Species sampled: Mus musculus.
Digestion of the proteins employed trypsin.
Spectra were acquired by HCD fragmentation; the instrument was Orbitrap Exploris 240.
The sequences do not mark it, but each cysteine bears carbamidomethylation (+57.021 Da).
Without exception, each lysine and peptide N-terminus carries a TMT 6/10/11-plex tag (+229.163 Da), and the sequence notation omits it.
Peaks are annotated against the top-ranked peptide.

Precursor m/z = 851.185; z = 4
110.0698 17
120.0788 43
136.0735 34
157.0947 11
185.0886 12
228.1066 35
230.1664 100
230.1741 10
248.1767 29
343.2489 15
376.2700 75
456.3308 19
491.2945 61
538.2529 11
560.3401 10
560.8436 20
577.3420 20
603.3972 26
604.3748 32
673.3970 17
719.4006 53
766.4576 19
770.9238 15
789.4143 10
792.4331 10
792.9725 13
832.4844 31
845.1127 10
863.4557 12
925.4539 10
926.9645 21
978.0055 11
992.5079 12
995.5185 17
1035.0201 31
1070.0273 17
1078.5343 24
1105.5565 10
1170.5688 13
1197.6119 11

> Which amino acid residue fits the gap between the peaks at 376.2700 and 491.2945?
The spacing of 115.0245 matches aspartate (D), whose residue mass is 115.0269.

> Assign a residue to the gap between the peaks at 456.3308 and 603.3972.
The separation is 147.0664, consistent with phenylalanine (F) at residue mass 147.0684.

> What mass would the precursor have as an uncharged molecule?
A neutral mass of 3400.711 Da follows from (m/z − 1.00728) × 4.

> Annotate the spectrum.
{"376.2700": "y(1)", "491.2945": "y(2)", "604.3748": "y(3)", "719.4006": "y(4)", "832.4844": "y(5)", "343.2489": "b(1)", "456.3308": "b(2)", "603.3972": "b(3)", "766.4576": "b(4)", "995.5185": "b(6)", "1035.0201": "b(13)++", "1078.5343": "b(14)++", "1170.5688": "b(16)++", "1070.0273": "b(14)-NH3++", "157.0947": "internal SP-CO", "185.0886": "internal SP", "120.0788": "imm. F", "136.0735": "imm. Y", "230.1664": "tag ion"}

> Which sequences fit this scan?
ILFYNDEQDKEQSSPSMVLDIDK
Confidence in the match: very strong, 99%

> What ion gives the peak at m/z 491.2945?
m/z 491.2945 is assigned as y(2), that is, the last 2 residues (DK), charge 1+.

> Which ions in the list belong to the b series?
b1, b2, b3, b4, b6, b13, b14 and b16.

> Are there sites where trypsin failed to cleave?
The sequence shows 1: after K10.

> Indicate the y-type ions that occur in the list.
y1, y2, y3, y4 and y5.